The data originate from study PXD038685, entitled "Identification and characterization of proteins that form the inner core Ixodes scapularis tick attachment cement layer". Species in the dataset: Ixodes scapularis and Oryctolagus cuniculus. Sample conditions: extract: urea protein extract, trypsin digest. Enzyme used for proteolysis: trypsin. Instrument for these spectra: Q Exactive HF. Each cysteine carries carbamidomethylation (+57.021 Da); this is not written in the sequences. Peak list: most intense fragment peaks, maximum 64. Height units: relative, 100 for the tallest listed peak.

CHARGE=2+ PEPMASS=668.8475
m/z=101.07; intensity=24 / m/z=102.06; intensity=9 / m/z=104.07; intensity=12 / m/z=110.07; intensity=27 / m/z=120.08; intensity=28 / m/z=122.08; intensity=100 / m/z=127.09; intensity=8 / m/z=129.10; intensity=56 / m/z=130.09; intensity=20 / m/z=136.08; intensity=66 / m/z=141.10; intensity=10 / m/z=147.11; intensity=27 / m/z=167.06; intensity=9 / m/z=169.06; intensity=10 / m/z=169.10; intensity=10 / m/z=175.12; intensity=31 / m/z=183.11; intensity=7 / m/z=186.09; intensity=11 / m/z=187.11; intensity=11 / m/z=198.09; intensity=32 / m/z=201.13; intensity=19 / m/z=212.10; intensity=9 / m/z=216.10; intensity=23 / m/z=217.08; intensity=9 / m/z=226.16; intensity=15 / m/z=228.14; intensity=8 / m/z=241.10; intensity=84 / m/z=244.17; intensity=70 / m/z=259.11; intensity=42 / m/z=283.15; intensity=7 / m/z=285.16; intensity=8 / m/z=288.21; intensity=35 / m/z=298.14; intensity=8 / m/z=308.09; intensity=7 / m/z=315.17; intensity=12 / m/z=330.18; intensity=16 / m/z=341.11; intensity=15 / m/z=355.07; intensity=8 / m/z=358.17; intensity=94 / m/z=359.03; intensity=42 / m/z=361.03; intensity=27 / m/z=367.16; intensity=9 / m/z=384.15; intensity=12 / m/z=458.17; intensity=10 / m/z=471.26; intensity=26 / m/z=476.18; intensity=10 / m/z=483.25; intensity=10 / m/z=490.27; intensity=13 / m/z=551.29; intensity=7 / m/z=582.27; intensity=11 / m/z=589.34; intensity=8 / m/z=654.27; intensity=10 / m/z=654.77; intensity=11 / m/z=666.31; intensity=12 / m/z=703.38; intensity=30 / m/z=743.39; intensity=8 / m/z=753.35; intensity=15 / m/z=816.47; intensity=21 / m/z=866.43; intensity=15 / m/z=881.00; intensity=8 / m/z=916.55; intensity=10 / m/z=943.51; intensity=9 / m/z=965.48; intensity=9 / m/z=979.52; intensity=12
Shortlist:
#1 (carb)-SQVILSSGYDPK (90%)
Calculated mass: 1335.6670 Da
Order not fixed by the main ion series: S1-Q2, S7-D10
Identified fragments:
m/z=101.07; intensity=24; assignment=immonium Q / m/z=102.06; intensity=9; assignment=n/a / m/z=104.07; intensity=12; assignment=n/a / m/z=110.07; intensity=27; assignment=n/a / m/z=120.08; intensity=28; assignment=n/a / m/z=122.08; intensity=100; assignment=n/a / m/z=127.09; intensity=8; assignment=n/a / m/z=129.10; intensity=56; assignment=y1-H2O / m/z=130.09; intensity=20; assignment=y1-NH3 / m/z=136.08; intensity=66; assignment=immonium Y / m/z=141.10; intensity=10; assignment=n/a / m/z=147.11; intensity=27; assignment=y1 / m/z=167.06; intensity=9; assignment=n/a / m/z=169.06; intensity=10; assignment=n/a / m/z=169.10; intensity=10; assignment=n/a / m/z=175.12; intensity=31; assignment=n/a / m/z=183.11; intensity=7; assignment=n/a / m/z=186.09; intensity=11; assignment=n/a / m/z=187.11; intensity=11; assignment=n/a / m/z=198.09; intensity=32; assignment=n/a / m/z=201.13; intensity=19; assignment=n/a / m/z=212.10; intensity=9; assignment=n/a / m/z=216.10; intensity=23; assignment=n/a / m/z=217.08; intensity=9; assignment=n/a / m/z=226.16; intensity=15; assignment=y2-H2O / m/z=228.14; intensity=8; assignment=n/a / m/z=241.10; intensity=84; assignment=b2-H2O / m/z=244.17; intensity=70; assignment=y2 / m/z=259.11; intensity=42; assignment=b2 / m/z=283.15; intensity=7; assignment=n/a / m/z=285.16; intensity=8; assignment=n/a / m/z=288.21; intensity=35; assignment=n/a / m/z=298.14; intensity=8; assignment=n/a / m/z=308.09; intensity=7; assignment=n/a / m/z=315.17; intensity=12; assignment=n/a / m/z=330.18; intensity=16; assignment=a3 / m/z=341.11; intensity=15; assignment=n/a / m/z=355.07; intensity=8; assignment=n/a / m/z=358.17; intensity=94; assignment=b3 / m/z=359.03; intensity=42; assignment=n/a / m/z=361.03; intensity=27; assignment=n/a / m/z=367.16; intensity=9; assignment=n/a / m/z=384.15; intensity=12; assignment=n/a / m/z=458.17; intensity=10; assignment=n/a / m/z=471.26; intensity=26; assignment=b4 / m/z=476.18; intensity=10; assignment=n/a / m/z=483.25; intensity=10; assignment=n/a / m/z=490.27; intensity=13; assignment=y9++ / m/z=551.29; intensity=7; assignment=n/a / m/z=582.27; intensity=11; assignment=n/a / m/z=589.34; intensity=8; assignment=n/a / m/z=654.27; intensity=10; assignment=n/a / m/z=654.77; intensity=11; assignment=n/a / m/z=666.31; intensity=12; assignment=y6 / m/z=703.38; intensity=30; assignment=n/a / m/z=743.39; intensity=8; assignment=n/a / m/z=753.35; intensity=15; assignment=y7 / m/z=816.47; intensity=21; assignment=n/a / m/z=866.43; intensity=15; assignment=y8 / m/z=881.00; intensity=8; assignment=n/a / m/z=916.55; intensity=10; assignment=n/a / m/z=943.51; intensity=9; assignment=n/a / m/z=965.48; intensity=9; assignment=n/a / m/z=979.52; intensity=12; assignment=y9